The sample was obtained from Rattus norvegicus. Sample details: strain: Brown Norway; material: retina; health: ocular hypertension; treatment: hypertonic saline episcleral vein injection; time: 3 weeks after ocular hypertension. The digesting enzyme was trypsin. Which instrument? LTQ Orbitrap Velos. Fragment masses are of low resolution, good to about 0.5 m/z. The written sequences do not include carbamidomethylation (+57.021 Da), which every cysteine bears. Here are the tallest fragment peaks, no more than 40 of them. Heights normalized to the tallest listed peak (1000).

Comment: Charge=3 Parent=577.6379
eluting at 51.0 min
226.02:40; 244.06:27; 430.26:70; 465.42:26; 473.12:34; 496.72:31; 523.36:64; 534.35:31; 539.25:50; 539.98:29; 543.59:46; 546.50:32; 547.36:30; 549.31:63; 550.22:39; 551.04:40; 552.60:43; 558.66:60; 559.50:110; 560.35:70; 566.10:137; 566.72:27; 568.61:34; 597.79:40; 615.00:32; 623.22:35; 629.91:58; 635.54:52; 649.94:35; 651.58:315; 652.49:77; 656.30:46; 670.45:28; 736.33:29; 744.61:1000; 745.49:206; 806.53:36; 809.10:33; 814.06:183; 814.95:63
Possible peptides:
- NEWGSLLEELVKEGK (high, 90%)
Calculated monoisotopic mass: 1729.8887 Da
Species: Rattus norvegicus
Stretches of unproven order: G4-K15
Marked peaks: y(13) 2+ at 744.61; y(12) 2+ at 651.58; b(3) at 430.26; y(14) 2+ at 809.10; b(2) at 244.06